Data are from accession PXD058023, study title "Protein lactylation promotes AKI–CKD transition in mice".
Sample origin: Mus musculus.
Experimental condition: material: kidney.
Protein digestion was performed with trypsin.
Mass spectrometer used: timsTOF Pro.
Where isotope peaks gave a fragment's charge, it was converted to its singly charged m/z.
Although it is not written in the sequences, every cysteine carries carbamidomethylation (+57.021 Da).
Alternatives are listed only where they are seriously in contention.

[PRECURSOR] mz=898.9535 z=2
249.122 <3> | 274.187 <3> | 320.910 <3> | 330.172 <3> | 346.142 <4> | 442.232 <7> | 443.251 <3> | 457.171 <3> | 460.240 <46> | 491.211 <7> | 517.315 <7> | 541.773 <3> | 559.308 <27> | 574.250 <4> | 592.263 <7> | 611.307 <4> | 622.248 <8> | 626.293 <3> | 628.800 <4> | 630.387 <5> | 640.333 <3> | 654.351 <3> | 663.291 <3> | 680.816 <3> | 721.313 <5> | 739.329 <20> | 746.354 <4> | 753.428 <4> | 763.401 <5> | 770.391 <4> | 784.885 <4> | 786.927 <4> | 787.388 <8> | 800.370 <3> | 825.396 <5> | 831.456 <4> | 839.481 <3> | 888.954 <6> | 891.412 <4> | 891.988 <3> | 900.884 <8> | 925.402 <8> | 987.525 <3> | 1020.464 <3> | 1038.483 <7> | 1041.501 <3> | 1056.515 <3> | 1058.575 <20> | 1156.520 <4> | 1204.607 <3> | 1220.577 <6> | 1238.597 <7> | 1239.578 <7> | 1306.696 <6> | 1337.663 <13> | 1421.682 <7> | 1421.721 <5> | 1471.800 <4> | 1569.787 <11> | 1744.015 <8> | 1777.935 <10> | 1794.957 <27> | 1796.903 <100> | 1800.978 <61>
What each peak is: 442.23 = y4-18, 443.25 = internal-ELK[Lactyl], 460.24 = y4, 491.21 = b4, 559.31 = y5, 574.25 = b5-18, 592.26 = b5, 721.31 = b6-18, 739.33 = b6, 784.89 = y13^2+, 925.40 = b8, 1020.46 = b9-18, 1038.48 = b9, 1058.58 = y9, 1220.58 = b10-18, 1238.60 = b10, 1306.70 = y11, 1337.66 = b11, 1421.72 = y12, 1796.90 = prec
Proposed peptide: VEFDTFGELK[Lactyl]VPTDK, very likely
Mods: lactylation on K10; Calculated mass: 1795.8880 Da; Share of listed intensity explained: 52%; Bonds covered: 9 of 14; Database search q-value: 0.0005; Protein match: Fumarate hydratase, mitochondrial (Fh, P97807); Observed mass: 1795.892 Da; Order not shown by the fragments: V1-E2, G7-E8, P12-K15